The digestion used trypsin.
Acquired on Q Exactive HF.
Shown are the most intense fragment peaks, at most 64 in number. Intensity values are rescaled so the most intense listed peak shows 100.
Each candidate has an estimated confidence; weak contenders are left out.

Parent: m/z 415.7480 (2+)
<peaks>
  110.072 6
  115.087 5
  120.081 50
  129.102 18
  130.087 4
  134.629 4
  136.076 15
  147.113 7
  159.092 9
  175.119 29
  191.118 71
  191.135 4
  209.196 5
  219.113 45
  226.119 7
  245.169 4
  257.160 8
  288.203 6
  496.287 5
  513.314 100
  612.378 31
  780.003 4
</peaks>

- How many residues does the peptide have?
  7 amino acid residues.

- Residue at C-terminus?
  Residue: arginine (R).

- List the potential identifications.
  1. AFVPQLR: 95%

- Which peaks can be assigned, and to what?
  120.081 -> immonium F, 175.119 -> y1+, 191.118 -> a2+, 219.113 -> b2+, 226.119 -> PQ internal, 257.160 -> y4++, 288.203 -> y2+, 496.287 -> y4-NH3+, 513.314 -> y4+, 612.378 -> y5+

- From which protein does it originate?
  SWI/SNF-related matrix-associated actin-dependent regulator of chromatin subfamily A member 4 (SMARCA4, P51532), residues 843 to 849.

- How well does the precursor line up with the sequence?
  Calc. m/z 415.7478, error +0.5 ppm.

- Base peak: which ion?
  You are looking at y4+ at m/z 513.314, which corresponds to the last 4 residues (PQLR), charge 1+.

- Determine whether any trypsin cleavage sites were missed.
  It has none.